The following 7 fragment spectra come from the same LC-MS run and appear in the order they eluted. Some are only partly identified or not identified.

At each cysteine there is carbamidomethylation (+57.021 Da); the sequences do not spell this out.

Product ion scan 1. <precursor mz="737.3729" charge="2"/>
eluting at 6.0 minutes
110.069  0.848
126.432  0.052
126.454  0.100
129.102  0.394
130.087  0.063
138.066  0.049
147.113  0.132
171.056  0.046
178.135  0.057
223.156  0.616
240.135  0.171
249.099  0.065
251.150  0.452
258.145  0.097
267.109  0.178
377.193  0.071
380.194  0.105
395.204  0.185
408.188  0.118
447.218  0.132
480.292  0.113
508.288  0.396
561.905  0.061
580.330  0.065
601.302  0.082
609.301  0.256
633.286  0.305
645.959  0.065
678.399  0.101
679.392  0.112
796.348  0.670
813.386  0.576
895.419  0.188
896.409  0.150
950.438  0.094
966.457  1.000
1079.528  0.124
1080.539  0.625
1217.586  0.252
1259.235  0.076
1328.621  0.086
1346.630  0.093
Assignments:
  110.069 imm H
  129.102 y1-H2O
  130.087 y1-NH3
  147.113 y1
  223.156 int(HI-CO)
  240.135 b2-H2O
  249.099 int(EH-H2O)
  251.150 int(HI)
  258.145 b2
  267.109 int(EH)
  377.193 b3-H2O
  380.194 int(EHI)
  395.204 b3
  447.218 y4
  480.292 a4
  508.288 b4
  633.286 y6
  678.399 b6
  796.348 y7
  895.419 y8
  966.457 y9
  1328.621 y12-NH3
Proposed sequence: KEHIAVYGEGNEK
Certainty: almost certain, 99%
Mods: none
Bond coverage: 8 of 12
Taxon: Sordaria macrospora
Peptide ends: one end was not made by the enzyme
Order taken from the database: K1-E2, G8-E9, G10-E12

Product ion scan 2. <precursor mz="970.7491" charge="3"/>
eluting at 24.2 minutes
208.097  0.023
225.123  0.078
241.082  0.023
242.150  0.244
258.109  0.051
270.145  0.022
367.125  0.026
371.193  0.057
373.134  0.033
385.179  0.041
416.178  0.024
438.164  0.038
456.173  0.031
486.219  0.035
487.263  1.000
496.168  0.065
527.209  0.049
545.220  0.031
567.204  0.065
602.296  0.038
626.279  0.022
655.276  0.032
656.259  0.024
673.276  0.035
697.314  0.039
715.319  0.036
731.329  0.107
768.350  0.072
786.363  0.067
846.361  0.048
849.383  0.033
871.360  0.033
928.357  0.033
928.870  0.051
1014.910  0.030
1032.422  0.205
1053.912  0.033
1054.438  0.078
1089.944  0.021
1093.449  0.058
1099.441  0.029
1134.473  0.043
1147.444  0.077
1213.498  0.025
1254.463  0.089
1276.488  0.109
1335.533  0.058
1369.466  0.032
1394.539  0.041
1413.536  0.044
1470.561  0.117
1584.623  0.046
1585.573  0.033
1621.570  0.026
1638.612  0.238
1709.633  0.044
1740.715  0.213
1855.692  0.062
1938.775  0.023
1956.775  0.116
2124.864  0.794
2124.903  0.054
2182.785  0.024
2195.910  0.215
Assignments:
  225.123 b2-NH3
  242.150 b2
  258.109 int(QE)
  270.145 int(PAT)
  371.193 b3
  373.134 int(QED)
  486.219 b4
  487.263 y4
  602.296 y5
  626.279 b6-H2O
  697.314 b7-H2O
  715.319 b7
  731.329 y6
  768.350 b8-H2O
  786.363 b8
  846.361 y7
  928.357 y17²⁺
  1032.422 y9
  1054.438 y20-NH3²⁺
  1089.944 y21-NH3²⁺
  1147.444 y10
  1276.488 y11
  1413.536 y12
  1470.561 y13
  1584.623 y14
  1740.715 y16
  1938.775 y18-H2O
  1956.775 y18
  2124.864 y20
  2195.910 y21
Proposed sequence: IQEDGTAAPATN[Deamidated]GVNGHEDGEDEDPSQR
Certainty: highly likely, 85%
Could also be: IQEDGTAAPATNGVN[Deamidated]GHEDGEDEDPSQR [less likely, 10%]
Too few site-determining ions to place the modification firmly.
Mods: deamidation on N12
Bond coverage: 18 of 27
Taxon: Sordaria macrospora
Order taken from the database: I1-Q2, G5-A7, P9-A10, G13-V14, G20-E21, P25-R28

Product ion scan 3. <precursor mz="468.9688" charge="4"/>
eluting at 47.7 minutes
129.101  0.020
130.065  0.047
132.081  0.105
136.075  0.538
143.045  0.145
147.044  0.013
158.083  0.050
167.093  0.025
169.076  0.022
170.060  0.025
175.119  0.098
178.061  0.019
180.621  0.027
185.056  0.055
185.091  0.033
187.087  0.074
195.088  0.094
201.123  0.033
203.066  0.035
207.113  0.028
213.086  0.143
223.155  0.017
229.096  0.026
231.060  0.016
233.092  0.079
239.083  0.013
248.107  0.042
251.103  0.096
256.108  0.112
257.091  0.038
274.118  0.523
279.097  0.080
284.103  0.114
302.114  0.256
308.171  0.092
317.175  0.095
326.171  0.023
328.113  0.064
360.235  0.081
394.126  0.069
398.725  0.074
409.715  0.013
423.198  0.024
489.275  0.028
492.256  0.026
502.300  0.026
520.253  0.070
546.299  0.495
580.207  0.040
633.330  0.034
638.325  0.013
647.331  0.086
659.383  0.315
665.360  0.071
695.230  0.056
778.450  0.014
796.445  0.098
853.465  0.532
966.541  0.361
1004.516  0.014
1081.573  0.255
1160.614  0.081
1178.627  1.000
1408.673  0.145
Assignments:
  136.075 imm Y
  167.093 int(GH-CO)
  175.119 y1
  180.621 y3²⁺
  185.091 int(DP-CO)
  195.088 int(GH)
  203.066 int(DD-CO)
  213.086 int(DP)
  231.060 int(DD)
  251.103 int(YD-CO)
  274.118 a2
  279.097 int(YD)
  284.103 b2-H2O
  302.114 b2
  308.171 int(IGH)
  326.171 int(PDI)
  328.113 int(DDP)
  360.235 y3
  394.126 int(YDD)
  398.725 y7²⁺
  423.198 int(DIGH)
  489.275 y4
  520.253 int(PDIGH)
  546.299 y5
  580.207 b4
  638.325 y12-H2O²⁺
  647.331 y12²⁺
  659.383 y6
  695.230 b5
  796.445 y7
  853.465 y8
  966.541 y9
  1081.573 y10
  1160.614 y11-H2O
  1178.627 y11
  1408.673 y13
Proposed sequence: N[Deamidated]WYDDPDIGHIGEGKR
Certainty: highly likely, 95%
Mods: deamidation on N1
Bond coverage: 13 of 15
Taxon: Sordaria macrospora
Order taken from the database: N1-W2, G14-K15

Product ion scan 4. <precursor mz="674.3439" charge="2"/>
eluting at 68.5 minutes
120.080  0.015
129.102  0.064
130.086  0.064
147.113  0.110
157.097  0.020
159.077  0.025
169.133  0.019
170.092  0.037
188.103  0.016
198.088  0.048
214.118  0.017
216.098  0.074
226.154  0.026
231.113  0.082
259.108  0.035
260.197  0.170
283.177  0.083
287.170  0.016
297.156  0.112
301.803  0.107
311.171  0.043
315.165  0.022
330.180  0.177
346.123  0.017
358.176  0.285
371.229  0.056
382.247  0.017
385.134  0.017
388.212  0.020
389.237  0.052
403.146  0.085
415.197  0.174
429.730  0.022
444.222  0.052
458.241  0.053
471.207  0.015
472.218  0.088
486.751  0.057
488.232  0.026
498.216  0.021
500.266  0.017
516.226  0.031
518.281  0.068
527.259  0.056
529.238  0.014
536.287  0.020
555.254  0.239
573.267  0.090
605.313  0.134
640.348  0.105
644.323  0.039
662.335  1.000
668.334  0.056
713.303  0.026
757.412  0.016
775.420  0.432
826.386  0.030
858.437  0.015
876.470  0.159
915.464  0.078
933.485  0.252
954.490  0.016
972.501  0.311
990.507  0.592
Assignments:
  120.080 imm F
  129.102 y1-H2O
  130.086 y1-NH3
  147.113 y1
  157.097 int(VG)
  159.077 int(GT)
  198.088 int(GGT-H2O)
  214.118 int(VGG)
  216.098 int(GGT)
  231.113 a2
  259.108 b2
  260.197 y2
  315.165 int(VGGT)
  330.180 a3
  346.123 int(SEE)
  358.176 b3
  371.229 y3-H2O
  388.212 y7²⁺
  389.237 y3
  403.146 int(GSEE)
  415.197 b4
  429.730 y8-H2O²⁺
  444.222 a5
  458.241 y9-H2O²⁺
  472.218 b5
  486.751 y10-H2O²⁺
  500.266 y4-H2O
  518.281 y4
  536.287 y11-H2O²⁺
  555.254 b6-H2O
  573.267 b6
  605.313 y5
  644.323 y6-H2O
  662.335 y6
  668.334 b7-H2O
  757.412 y7-H2O
  775.420 y7
  876.470 y8
  933.485 y9
  972.501 y10-H2O
  990.507 y10
Proposed sequence: [Glu->pyro-Glu]-EFVGGTIGSEELK
Certainty: more likely than not, 70%
Could also be: something else [less likely, 30%]

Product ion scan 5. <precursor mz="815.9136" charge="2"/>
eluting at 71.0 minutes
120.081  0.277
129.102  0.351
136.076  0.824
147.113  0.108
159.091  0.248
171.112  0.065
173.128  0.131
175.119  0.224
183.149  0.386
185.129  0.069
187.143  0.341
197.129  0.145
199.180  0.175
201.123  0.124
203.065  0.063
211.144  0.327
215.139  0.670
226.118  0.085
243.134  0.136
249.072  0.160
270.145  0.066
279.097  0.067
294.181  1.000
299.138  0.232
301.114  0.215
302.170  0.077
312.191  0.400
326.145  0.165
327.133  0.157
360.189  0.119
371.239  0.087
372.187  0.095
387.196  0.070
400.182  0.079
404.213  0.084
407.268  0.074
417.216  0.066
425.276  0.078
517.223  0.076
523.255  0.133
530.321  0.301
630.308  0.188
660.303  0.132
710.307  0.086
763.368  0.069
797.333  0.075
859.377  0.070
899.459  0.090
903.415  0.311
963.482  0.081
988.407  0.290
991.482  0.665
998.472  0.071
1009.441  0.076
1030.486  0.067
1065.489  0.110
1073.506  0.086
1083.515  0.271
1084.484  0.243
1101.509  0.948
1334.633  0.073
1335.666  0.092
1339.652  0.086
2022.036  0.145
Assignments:
  201.123 y2-H2O
  203.065 b2
  294.181 int(PIT-H2O)
  302.170 y3-H2O
  312.191 int(PIT)
  425.276 int(LPIT)
  517.223 b5
  530.321 y5
  630.308 b6
  859.377 b8
  988.407 b9
  1073.506 a10
  1083.515 b10-H2O
  1084.484 b10-NH3
  1101.509 b10
Proposed sequence: DSGKELNDELPITLS
Certainty: highly likely, 90%
Mods: none
Bond coverage: 6 of 14
Taxon: Sordaria macrospora
Peptide ends: one end was not made by the enzyme
Order taken from the database: D1-S2, G3-E5, N7-D8, P11-S15

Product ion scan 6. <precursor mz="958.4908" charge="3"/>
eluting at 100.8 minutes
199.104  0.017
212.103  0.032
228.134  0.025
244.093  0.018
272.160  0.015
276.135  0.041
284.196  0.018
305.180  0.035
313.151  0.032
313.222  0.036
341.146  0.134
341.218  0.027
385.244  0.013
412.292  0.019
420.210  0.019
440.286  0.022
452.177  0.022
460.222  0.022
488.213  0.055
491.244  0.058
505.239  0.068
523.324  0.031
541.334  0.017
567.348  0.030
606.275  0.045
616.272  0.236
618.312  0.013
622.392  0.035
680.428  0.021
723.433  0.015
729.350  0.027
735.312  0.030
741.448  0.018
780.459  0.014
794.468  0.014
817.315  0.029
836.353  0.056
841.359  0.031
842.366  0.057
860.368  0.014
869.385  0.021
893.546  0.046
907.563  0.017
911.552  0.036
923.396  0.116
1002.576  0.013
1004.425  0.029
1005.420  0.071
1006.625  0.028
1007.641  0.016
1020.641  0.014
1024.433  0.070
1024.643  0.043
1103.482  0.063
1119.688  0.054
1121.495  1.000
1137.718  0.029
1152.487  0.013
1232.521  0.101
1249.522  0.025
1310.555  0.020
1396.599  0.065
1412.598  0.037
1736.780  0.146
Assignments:
  212.103 int(PGG)
  228.134 b3
  244.093 int(GGE)
  272.160 int(TGL)
  276.135 int(FQ)
  284.196 int(LGI)
  305.180 y3
  313.222 a4
  341.146 int(PGGE)
  341.218 b4
  385.244 int(TGLL)
  412.292 a5
  420.210 y4
  440.286 b5
  488.213 int(PGGEF)
  491.244 y5
  523.324 b6-H2O
  541.334 b6
  606.275 y6
  616.272 y12-H2O²⁺
  622.392 b7-H2O
  723.433 b8-H2O
  735.312 y7
  741.448 b8
  780.459 b9-H2O
  836.353 y8
  860.368 y17-NH3²⁺
  893.546 b10-H2O
  911.552 b10
  923.396 y9
  1006.625 b11-H2O
  1024.433 y10
  1024.643 b11
  1103.482 y11-H2O
  1121.495 y11
  1137.718 b12
  1232.521 y12-NH3
  1396.599 y13
  1736.780 y17
Proposed sequence: GLGIVTVTGLLLPGGEFQPTSTEDADSAK
Certainty: highly likely, 90%
Mods: none
Bond coverage: 18 of 28
Taxon: Sordaria macrospora
Order taken from the database: G1-G3, V7-T8, G9-L10, P13-E16, F17-Q18, S27-K29

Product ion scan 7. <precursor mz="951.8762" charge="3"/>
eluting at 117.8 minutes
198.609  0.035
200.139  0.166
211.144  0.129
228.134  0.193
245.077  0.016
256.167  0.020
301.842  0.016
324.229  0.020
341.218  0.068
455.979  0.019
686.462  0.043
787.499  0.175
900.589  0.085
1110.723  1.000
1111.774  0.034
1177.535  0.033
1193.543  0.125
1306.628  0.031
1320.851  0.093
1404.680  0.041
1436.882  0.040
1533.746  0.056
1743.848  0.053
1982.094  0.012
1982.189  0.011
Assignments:
  200.139 a2
  211.144 int(LP)
  228.134 b2
  245.077 int(ED)
  324.229 int(ILP)
  341.218 b3
  686.462 y6
  787.499 y7
  900.589 y8
  1110.723 y10
  1320.851 y12
  1533.746 b14
  1982.094 y18
Proposed sequence: NILPLLAHSN[Deamidated]NTEDPIPLLTSIVLVR
Certainty: about even, 40%
Could also be: NILPLLAHSNN[Deamidated]TEDPIPLLTSIVLVR [about even, 40%]; something else [less likely, 20%]
Too few site-determining ions to place the modification firmly.

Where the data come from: Species sampled: Sordaria macrospora. Recorded for this sample: strain: R19027 (wild type); genotype: wild type; genome: PRJNA391581; material: mycelium; time: 7 days; medium: BMM liquid medium; method: trypsin digestion, pH 8. Proteolysis was carried out with trypsin.